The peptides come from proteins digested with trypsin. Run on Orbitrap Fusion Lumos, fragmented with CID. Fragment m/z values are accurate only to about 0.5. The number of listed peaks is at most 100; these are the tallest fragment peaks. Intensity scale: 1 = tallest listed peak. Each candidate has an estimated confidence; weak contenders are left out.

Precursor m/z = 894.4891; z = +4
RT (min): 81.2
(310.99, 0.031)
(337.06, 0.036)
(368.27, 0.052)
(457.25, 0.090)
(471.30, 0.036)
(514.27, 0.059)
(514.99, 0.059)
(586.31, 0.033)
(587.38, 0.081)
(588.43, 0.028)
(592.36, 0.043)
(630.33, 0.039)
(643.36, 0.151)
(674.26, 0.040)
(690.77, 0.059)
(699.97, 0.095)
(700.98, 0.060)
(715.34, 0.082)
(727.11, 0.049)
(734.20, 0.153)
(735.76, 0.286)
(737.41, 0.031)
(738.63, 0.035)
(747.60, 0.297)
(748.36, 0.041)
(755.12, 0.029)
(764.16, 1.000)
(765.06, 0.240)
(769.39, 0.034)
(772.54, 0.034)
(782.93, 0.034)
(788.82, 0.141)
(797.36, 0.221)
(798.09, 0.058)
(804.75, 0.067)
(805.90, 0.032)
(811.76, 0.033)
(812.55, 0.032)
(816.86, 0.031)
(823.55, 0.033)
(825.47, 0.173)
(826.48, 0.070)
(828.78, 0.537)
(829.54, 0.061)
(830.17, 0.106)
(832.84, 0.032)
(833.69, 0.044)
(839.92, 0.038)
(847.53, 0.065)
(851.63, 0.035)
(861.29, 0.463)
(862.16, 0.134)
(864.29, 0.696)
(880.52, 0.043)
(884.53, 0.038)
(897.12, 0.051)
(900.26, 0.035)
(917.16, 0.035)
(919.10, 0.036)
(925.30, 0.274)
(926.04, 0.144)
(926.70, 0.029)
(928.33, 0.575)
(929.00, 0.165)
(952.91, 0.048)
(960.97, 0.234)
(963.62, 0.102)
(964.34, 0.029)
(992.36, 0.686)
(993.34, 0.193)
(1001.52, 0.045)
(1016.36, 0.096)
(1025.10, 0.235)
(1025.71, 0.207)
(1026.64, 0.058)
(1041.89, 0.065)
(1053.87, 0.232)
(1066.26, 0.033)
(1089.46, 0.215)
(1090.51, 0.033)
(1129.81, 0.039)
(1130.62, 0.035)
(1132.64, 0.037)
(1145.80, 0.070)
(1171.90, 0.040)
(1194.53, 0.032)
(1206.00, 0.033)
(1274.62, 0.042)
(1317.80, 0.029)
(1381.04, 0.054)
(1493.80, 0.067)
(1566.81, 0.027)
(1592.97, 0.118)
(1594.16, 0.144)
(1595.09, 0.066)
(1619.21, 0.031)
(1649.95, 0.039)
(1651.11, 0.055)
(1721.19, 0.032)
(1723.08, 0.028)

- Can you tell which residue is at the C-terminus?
  Arginine (R)

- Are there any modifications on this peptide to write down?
  No modifications to list.

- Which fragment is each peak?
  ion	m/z
y5	587.38
y6	715.34
y12 2+	643.36
y13 2+	699.97
y14 2+	735.76
y15 2+	764.16
y17 2+	864.29
y19 2+	928.33
y20 2+	963.62
y21 2+	992.36
b7	772.54
b10	1129.81
b13	1493.80
b13 2+	747.60
b14	1592.97
b14 2+	797.36
b15	1649.95
b15 2+	825.47
b16 2+	861.29
b18 2+	925.30
b19 2+	960.97
b20 2+	1025.10
b23 2+	1145.80
b27 2+	1317.80
y7 or y16 2+	828.78
b21 2+ or y31-H2O 3+	1053.87
b22 2+ or y23-H2O 2+	1089.46
y5 isotope	588.43
b10 isotope	1130.62
b14 isotope	1594.16

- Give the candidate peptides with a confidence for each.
  GDIILFIDEIHNLVGAGAAEGAIDAASILKPMLAR
Probability: 0.99